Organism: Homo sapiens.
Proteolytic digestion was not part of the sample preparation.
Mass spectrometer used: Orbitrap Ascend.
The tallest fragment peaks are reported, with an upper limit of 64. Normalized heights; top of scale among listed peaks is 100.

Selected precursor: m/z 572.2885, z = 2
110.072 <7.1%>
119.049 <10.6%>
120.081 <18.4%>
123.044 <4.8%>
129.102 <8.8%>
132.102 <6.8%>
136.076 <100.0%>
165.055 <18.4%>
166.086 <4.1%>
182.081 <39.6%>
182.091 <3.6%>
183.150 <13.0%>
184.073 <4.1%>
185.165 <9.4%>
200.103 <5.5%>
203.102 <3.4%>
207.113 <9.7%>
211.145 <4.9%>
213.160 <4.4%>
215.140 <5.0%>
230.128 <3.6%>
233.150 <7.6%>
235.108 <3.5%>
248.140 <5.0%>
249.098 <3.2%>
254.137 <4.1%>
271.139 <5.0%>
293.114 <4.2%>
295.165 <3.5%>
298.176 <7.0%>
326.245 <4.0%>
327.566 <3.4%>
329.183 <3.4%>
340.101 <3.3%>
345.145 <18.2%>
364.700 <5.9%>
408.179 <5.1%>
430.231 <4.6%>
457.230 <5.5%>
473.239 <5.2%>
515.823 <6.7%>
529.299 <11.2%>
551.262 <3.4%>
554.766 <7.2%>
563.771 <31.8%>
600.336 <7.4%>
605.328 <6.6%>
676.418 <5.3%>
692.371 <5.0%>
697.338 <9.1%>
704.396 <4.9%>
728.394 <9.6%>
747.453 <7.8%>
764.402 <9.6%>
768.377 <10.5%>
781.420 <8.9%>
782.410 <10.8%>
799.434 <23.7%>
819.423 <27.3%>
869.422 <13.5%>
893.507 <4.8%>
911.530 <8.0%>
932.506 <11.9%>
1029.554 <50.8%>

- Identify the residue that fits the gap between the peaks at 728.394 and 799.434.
  Peak-to-peak difference 71.040; matches alanine (A), residue mass 71.037.

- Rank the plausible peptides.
  TTLNVAQAYY 99%

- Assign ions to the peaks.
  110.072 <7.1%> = none
119.049 <10.6%> = none
120.081 <18.4%> = none
123.044 <4.8%> = none
129.102 <8.8%> = none
132.102 <6.8%> = none
136.076 <100.0%> = imm. Y
165.055 <18.4%> = none
166.086 <4.1%> = none
182.081 <39.6%> = y1
182.091 <3.6%> = none
183.150 <13.0%> = none
184.073 <4.1%> = none
185.165 <9.4%> = none
200.103 <5.5%> = AQ internal
203.102 <3.4%> = b2
207.113 <9.7%> = AY-CO internal
211.145 <4.9%> = none
213.160 <4.4%> = none
215.140 <5.0%> = TL internal
230.128 <3.6%> = none
233.150 <7.6%> = none
235.108 <3.5%> = AY internal
248.140 <5.0%> = none
249.098 <3.2%> = none
254.137 <4.1%> = none
271.139 <5.0%> = AQA internal
293.114 <4.2%> = none
295.165 <3.5%> = none
298.176 <7.0%> = b3-H2O
326.245 <4.0%> = none
327.566 <3.4%> = none
329.183 <3.4%> = TLN internal
340.101 <3.3%> = none
345.145 <18.2%> = y2
364.700 <5.9%> = none
408.179 <5.1%> = none
430.231 <4.6%> = b4
457.230 <5.5%> = none
473.239 <5.2%> = none
515.823 <6.7%> = none
529.299 <11.2%> = b5
551.262 <3.4%> = none
554.766 <7.2%> = none
563.771 <31.8%> = prec-NH3++
600.336 <7.4%> = b6
605.328 <6.6%> = none
676.418 <5.3%> = none
692.371 <5.0%> = none
697.338 <9.1%> = none
704.396 <4.9%> = none
728.394 <9.6%> = b7
747.453 <7.8%> = none
764.402 <9.6%> = none
768.377 <10.5%> = none
781.420 <8.9%> = b8-H2O
782.410 <10.8%> = b8-NH3
799.434 <23.7%> = b8
819.423 <27.3%> = none
869.422 <13.5%> = none
893.507 <4.8%> = none
911.530 <8.0%> = none
932.506 <11.9%> = none
1029.554 <50.8%> = none